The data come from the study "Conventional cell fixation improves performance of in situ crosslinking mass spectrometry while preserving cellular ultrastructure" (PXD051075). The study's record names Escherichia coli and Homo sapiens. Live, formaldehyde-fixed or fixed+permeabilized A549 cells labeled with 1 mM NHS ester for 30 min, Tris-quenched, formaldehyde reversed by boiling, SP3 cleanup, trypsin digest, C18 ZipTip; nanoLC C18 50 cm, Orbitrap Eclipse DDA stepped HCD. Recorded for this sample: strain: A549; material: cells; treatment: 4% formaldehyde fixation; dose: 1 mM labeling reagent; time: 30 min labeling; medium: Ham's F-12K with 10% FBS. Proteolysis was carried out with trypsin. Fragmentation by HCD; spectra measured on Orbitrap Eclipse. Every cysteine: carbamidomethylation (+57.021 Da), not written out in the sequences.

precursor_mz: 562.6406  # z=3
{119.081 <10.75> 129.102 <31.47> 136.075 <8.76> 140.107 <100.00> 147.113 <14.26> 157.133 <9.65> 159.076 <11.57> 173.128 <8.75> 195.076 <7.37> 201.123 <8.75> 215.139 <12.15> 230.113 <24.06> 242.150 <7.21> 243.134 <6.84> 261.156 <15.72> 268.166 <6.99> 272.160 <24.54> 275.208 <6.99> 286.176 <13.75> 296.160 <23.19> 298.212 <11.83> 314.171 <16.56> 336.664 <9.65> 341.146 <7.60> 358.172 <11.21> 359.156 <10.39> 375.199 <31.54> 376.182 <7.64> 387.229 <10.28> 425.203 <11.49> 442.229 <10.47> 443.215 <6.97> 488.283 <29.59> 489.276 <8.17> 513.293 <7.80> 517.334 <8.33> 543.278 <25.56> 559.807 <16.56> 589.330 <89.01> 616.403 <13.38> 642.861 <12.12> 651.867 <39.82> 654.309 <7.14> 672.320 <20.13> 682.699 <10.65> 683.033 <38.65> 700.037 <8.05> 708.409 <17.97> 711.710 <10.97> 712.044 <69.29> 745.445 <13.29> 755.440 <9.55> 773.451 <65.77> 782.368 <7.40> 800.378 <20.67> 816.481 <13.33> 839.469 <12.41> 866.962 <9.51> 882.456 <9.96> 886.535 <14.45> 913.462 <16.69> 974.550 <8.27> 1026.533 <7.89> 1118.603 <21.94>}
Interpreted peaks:
* 147.11 = y1 +K
* 261.16 = y2 +N
* 375.20 = y3 +N
* 488.28 = y4 +L
* 589.33 = y5 +T
* 773.45 = y6 +K(prop)
* 387.23 = y6²⁺
* 886.54 = y7 +I
* 230.11 = b2 +TQ
* 359.16 = b3 +E
* 543.28 = b4 +K(prop)
* 672.32 = b5 +E
* 336.66 = b5²⁺
* 800.38 = b6 +Q
* 913.46 = b7 +I
* 129.10 = y1-H2O
* 358.17 = y3-NH3
* 755.44 = y6-H2O
* 341.15 = b3-H2O
* 654.31 = b5-H2O
* 782.37 = b6-H2O
* 425.20 = internal-EK(prop)E-H2O
* 442.23 = internal-QEK(prop)
* 443.22 = internal-EK(prop)E
Best match: TQEK(prop)EQIK(prop)TLNNK (90%)
Modified residues: propionylation on K4 and propionylation on K8
Chemical formula: C72H124N20O26
Mass error: +0.2 ppm
Explained intensity: 43%
Protein match: Keratin, type II cytoskeletal 8 (KRT8, P05787)
Location: 89-101
Species: Homo sapiens
Observed mass: 1684.900 Da